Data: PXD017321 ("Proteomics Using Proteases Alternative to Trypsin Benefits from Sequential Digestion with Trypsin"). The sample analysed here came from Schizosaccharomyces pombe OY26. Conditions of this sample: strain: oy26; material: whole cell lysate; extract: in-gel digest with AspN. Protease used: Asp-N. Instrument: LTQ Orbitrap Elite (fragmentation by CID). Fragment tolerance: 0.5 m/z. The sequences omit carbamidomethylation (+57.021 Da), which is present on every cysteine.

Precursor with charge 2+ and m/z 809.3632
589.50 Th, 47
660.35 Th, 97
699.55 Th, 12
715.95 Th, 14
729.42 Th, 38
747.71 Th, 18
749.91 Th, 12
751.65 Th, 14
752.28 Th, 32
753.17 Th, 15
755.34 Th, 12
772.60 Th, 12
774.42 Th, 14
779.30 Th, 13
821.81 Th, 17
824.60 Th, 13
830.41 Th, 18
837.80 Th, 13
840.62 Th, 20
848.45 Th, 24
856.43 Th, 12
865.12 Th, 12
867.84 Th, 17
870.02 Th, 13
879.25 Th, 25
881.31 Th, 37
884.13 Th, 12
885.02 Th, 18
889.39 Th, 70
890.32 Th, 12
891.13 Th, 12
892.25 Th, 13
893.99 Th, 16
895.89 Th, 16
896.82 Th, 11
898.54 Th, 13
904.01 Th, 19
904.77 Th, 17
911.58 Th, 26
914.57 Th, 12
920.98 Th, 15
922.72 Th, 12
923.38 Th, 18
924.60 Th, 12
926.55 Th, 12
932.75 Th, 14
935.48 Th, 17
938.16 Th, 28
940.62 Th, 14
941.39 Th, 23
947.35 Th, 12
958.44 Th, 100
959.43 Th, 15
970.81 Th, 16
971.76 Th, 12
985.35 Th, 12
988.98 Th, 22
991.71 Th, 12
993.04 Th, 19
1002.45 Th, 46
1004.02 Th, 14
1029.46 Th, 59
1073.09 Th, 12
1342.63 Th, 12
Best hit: DAEWNITGAAPSEWA - 90%
Mods: none
Chemical formula: C72H100N18O25
Calculated monoisotopic mass: 1616.7107 Da
Matched intensity: 36%
Protein: Small ribosomal subunit protein uS2B (rps002, Q9P546)
Precursor neutral mass: 1616.712 Da
Labelled peaks: 660.35 (y6) | 889.39 (y9) | 1002.45 (y10) | 729.42 (b6) | 830.41 (b7) | 958.44 (b9) | 1029.46 (b10) | 1342.63 (b13) | 941.39 (b9-17) | 890.32 (y9 isotope) | 959.43 (b9 isotope)